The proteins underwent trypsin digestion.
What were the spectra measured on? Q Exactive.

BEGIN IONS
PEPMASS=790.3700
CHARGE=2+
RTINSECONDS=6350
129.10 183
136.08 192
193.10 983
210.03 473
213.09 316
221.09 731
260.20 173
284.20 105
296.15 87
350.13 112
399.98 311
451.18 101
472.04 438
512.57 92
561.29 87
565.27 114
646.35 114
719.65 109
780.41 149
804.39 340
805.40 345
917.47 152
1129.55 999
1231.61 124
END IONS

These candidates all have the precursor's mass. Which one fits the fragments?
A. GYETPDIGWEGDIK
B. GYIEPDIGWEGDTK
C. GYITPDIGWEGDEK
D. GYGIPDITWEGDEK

GYETPDIGWEGDIK, choice A.

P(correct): 0.99
Marked peaks:
129.10  y1-H2O
136.08  imm(Y)
193.10  a2
213.09  int(PD)
221.09  b2
260.20  y2
350.13  b3
451.18  b4
561.29  y5
565.27  y10++
804.39  y7
805.40  y7 isotope
917.47  y8
1129.55  y10